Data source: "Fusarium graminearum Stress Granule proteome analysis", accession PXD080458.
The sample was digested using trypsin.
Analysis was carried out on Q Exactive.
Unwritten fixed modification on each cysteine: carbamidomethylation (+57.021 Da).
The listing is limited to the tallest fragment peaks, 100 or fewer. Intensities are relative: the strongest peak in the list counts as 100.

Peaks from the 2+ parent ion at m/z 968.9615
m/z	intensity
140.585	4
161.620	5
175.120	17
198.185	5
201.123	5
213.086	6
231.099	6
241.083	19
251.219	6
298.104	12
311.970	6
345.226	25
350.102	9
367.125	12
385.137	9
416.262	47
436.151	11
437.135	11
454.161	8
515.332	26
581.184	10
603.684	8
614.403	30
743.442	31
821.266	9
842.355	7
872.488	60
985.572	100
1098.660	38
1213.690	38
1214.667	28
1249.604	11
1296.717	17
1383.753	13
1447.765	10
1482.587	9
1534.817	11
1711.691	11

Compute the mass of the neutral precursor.
Neutral mass: 1935.908 Da; formula: (m/z − 1.00728) × 2.

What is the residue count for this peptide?
Length: 18 residues.

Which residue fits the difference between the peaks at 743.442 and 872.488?
Delta = 129.046; match: glutamate (E) (residue mass 129.043).

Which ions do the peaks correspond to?
ion	m/z
y1	175.120
y3	345.226
y4	416.262
y5	515.332
y6	614.403
y7	743.442
y8	872.488
y9	985.572
y10	1098.660
y11	1213.690
y13	1447.765
y12-64	1296.717
y13-64	1383.753
b2-18	241.083
b3-18	298.104
b4-18	385.137
b8-18	821.266
a2	231.099
SM(+15.99)D internal	350.102
SSM(+15.99)D internal	437.135

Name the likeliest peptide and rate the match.
* EEGSSSM(+15.99)DILEEVVAGLR, probability 99%

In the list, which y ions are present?
y1, y3, y4, y5, y6, y7, y8, y9, y10, y11 and y13.

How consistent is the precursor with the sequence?
theoretical_mz=968.9620; error=-0.6 ppm.

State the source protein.
Chromatin modification-related protein EAF3 (FUG_LOCUS356003, A0A2H3G477, Gibberella zeae), residues 314 to 331.

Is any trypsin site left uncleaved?
It has none.